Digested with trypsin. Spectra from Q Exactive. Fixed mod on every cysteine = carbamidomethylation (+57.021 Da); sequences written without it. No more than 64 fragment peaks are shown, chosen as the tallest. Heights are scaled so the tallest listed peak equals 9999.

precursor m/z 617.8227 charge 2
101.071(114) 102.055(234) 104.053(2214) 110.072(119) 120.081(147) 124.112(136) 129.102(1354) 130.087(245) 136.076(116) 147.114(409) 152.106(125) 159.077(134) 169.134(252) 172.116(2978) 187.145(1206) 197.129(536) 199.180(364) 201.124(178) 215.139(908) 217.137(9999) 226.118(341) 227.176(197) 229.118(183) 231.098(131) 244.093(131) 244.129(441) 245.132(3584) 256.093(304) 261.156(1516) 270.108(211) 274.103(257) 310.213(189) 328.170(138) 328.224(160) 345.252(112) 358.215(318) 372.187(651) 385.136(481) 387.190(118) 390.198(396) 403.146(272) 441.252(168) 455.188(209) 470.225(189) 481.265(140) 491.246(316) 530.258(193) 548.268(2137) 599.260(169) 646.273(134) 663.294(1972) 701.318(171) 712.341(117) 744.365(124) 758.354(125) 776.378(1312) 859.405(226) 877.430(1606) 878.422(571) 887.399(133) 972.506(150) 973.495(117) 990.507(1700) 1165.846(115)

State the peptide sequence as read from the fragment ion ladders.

The 2+ precursor at m/z 617.8227 corresponds to a neutral mass of 1233.631 Da.

Series: y; read from: C-terminus; start: water plus a proton (19.018):
y1 147.114: +128.096 = K
y2 261.156: +114.042 = N
y3 390.198: +129.042 = E
y4 491.246: +101.048 = T
y5 548.268: +57.022 = G
y6 663.294: +115.026 = D
y7 776.378: +113.084 = L/I
y8 877.430: +101.052 = T
y9 990.507: +113.077 = L/I
From the last y ion to the intact peptide (MH+): 244.13 = a gap that may be F + P, or L/I + M (this step gives no order)

b series, read from the N-terminus, starting from a proton (1.007):
b2 245.132: +244.125 = a gap that may be F + P, or L/I + M (this step gives no order)
b3 358.215: +113.083 = L/I

From these steps alone: [244.125]LTLDGTENK. Any L could be I.

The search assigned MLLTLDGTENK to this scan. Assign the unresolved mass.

244.125 = ML (calculated 244.125)
Calculated mass 1233.627 Da; observed 1233.631 Da.

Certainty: 99%
Matched peaks:
217.137  a2+
245.132  b2+
104.053  immonium M
548.268  y5+
663.294  y6+
990.507  y9+
877.430  y8+
261.156  y2+
129.102  y1-H2O+
776.378  y7+
187.145  internal LT-CO
215.139  internal LT
372.187  y3-H2O+
197.129  internal LT-H2O
244.129  y2-NH3+
147.114  y1+
390.198  y3+
199.180  internal LL-CO
358.215  b3+
491.246  y4+
256.093  internal DGT-H2O
403.146  internal DGTE
274.103  internal DGT
130.087  y1-NH3+
102.055  immonium E
227.176  internal LL
530.258  y5-H2O+
310.213  internal LLT-H2O
229.118  internal LD
201.124  internal LD-CO
441.252  b4-H2O+
328.224  internal LLT
972.506  y9-H2O+
646.273  y6-NH3+
159.077  internal GT
231.098  internal TE
244.093  internal EN
387.190  internal TLDG